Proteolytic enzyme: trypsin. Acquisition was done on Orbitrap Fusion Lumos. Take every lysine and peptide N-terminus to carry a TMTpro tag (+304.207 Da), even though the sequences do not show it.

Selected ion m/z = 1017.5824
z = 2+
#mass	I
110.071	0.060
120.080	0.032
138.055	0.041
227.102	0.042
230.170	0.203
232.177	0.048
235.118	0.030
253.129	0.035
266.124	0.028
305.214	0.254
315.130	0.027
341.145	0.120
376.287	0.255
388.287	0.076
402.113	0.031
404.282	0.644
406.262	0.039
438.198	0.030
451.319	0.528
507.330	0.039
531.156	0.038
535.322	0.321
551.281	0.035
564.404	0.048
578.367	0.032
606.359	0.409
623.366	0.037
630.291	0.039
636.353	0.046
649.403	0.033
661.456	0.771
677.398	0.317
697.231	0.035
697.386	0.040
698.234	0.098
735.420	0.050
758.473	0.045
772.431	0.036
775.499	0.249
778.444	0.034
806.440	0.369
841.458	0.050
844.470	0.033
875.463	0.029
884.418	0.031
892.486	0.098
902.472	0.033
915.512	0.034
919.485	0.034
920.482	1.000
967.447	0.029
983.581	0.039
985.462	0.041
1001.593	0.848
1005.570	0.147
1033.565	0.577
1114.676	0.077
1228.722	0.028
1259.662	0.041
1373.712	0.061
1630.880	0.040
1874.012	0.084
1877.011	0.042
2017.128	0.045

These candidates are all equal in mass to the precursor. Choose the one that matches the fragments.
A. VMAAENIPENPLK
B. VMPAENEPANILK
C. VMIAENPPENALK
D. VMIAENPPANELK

Candidate A, VMAAENIPENPLK.

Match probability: 99%
Marked peaks: 451.319 = y1 | 564.404 = y2 | 661.456 = y3 | 775.499 = y4 | 1001.593 = y6 | 1114.676 = y7 | 1228.722 = y8 | 1630.880 = y12 | 404.282 = b1 | 535.322 = b2 | 606.359 = b3 | 677.398 = b4 | 806.440 = b5 | 920.482 = b6 | 1033.565 = b7 | 1259.662 = b9 | 1373.712 = b10 | 758.473 = y4-17 | 983.581 = y6-18 | 902.472 = b6-18 | 376.287 = a1 | 507.330 = a2 | 578.367 = a3 | 649.403 = a4 | 778.444 = a5 | 892.486 = a6 | 1005.570 = a7 | 227.102 = int PE | 315.130 = int AEN | 341.145 = int PEN | 438.198 = int PENP | 551.281 = int PENPL | 305.214 = tag ion